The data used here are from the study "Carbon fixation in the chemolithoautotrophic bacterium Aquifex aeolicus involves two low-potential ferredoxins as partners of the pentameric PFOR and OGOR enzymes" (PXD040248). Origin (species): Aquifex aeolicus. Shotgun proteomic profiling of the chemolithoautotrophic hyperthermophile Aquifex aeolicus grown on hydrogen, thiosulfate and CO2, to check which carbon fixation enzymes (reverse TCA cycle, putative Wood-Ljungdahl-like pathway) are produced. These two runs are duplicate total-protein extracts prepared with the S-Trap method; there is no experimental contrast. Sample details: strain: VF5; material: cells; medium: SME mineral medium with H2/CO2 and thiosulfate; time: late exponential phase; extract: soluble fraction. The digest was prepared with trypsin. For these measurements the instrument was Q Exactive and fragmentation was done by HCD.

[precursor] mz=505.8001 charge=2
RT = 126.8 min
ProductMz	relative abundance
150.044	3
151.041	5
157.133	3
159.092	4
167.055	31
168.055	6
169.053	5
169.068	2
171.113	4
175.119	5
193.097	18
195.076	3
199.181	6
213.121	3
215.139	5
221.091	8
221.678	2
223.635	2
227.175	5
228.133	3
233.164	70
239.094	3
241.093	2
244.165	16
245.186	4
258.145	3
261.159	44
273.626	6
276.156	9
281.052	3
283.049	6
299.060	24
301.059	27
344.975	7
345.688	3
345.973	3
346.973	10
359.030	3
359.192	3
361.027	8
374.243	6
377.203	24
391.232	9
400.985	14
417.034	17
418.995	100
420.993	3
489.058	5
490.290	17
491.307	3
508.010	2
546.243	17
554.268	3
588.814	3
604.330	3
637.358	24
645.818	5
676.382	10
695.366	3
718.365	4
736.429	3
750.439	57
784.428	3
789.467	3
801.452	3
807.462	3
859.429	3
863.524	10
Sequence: FLLFITEK (prob. 99%)
Elemental formula: C51H79N9O12; Precursor error: +0.8 ppm; Intensity explained: 36%; Bonds covered: 6 of 7; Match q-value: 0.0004; Order taken from the database: E7-K8
Identified fragments: [(276.156, "y(2)"), (377.203, "y(3)"), (490.290, "y(4)"), (637.358, "y(5)"), (750.439, "y(6)"), (863.524, "y(7)"), (261.159, "b(2)"), (374.243, "b(3)"), (258.145, "y(2)-H2O"), (359.192, "y(3)-H2O"), (233.164, "a(2)")]